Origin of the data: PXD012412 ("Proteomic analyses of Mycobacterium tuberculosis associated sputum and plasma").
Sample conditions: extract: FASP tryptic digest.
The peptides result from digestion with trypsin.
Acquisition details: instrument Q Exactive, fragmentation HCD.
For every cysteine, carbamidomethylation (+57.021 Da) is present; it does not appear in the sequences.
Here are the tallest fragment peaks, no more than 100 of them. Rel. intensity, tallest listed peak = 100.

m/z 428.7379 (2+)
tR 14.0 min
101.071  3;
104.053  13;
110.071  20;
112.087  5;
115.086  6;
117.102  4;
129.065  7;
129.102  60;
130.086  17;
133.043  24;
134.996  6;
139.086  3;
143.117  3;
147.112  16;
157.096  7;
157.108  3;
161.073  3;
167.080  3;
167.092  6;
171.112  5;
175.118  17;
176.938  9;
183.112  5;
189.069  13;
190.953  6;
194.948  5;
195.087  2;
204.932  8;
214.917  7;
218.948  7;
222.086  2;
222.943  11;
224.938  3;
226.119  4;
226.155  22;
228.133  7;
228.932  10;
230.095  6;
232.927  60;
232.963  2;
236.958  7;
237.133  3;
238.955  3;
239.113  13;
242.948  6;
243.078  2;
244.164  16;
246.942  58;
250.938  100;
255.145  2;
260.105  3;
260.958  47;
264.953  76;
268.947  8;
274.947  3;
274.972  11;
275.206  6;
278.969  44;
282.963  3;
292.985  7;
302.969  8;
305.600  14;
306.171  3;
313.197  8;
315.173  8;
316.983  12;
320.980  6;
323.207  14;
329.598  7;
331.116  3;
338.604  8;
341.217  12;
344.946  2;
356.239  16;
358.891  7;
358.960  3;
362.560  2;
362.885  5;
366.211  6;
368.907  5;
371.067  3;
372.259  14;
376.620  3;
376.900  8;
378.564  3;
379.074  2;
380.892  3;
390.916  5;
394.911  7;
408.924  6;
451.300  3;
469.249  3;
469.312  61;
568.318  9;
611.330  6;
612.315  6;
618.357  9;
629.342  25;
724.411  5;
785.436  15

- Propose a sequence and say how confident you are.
  AGVCPPKK - very strong, 99%

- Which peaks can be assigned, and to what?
  147.112 (y(1)), 275.206 (y(2)), 372.259 (y(3)), 469.312 (y(4)), 629.342 (y(5)), 315.173 (y(5)²⁺), 785.436 (y(7)), 129.065 (b(2)), 228.133 (b(3)), 129.102 (y(1)-H2O), 130.086 (y(1)-NH3), 451.300 (y(4)-H2O), 612.315 (y(5)-NH3), 101.071 (a(2)), 133.043 (immonium C(cam))

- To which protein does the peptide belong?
  Antileukoproteinase (SLPI, P03973, Homo sapiens), residues 32 to 39.